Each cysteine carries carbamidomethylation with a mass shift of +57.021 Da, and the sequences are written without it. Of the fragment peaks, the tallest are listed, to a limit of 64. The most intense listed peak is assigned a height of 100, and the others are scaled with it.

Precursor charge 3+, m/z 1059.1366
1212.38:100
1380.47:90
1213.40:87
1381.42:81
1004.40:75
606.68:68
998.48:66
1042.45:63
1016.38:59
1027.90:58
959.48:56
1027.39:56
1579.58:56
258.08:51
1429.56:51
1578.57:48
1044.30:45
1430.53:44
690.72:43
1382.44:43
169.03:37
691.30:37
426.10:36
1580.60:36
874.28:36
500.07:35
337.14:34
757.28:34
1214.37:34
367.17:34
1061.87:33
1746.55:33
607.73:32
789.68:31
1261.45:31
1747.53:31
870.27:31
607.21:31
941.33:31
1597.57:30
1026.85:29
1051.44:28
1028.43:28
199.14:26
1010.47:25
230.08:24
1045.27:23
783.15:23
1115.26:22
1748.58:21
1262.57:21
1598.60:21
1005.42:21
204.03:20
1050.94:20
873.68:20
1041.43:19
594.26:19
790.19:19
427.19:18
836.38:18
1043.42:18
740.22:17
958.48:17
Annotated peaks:
m/z 783.15: y7
m/z 870.27: y8
m/z 1044.30: y10
m/z 1115.26: y11
m/z 1212.38: y12
m/z 606.68: y12^2
m/z 1380.47: y14
m/z 690.72: y14^2
m/z 1578.57: y16
m/z 789.68: y16^2
m/z 1746.55: y18
m/z 874.28: y18^2
m/z 836.38: b9
m/z 1004.40: b11
m/z 1261.45: b13
m/z 1429.56: b15
m/z 1597.57: b17
m/z 230.08: b5-H2O^2
m/z 1005.42: b11 iso1
m/z 1045.27: y10 iso1
m/z 1213.40: y12 iso1
m/z 1262.57: b13 iso1
m/z 1381.42: y14 iso1
m/z 1430.53: b15 iso1
m/z 1598.60: b17 iso1
m/z 1747.53: y18 iso1
Peptide call: GFSKGSSQGPAPCPAPAPTPAPASSSSCCGSGR
Conf.: probable, 90%
Mods: only the fixed ones; Elemental formula: C129H203N41O47S3; Monoisotopic mass: 3174.3917 Da; Precursor mass error: -1.2 ppm; Bond coverage: 11 of 32; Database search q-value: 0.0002; Source protein: Cysteine-rich C-terminal protein 1 (CRCT1, Q9UGL9); Protein positions: 12-44; Measured neutral mass: 3174.388 Da; Residues the ladder does not order: G1-G9, P10-A11, P12-C13, P14-A15, P16-A17, P18-T19, P20-A21, S27-R33

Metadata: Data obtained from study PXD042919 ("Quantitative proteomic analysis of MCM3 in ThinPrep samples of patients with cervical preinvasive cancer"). Species: Homo sapiens. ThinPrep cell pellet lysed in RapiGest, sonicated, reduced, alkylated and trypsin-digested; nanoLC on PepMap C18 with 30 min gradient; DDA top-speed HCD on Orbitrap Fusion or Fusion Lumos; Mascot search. Sample conditions: material: cervical cytology cells (ThinPrep liquid-based sample); method: Orbitrap Fusion Lumos, DDA. Cleavage enzyme: trypsin. Fragments were measured at unit resolution, so match them within 0.5 m/z.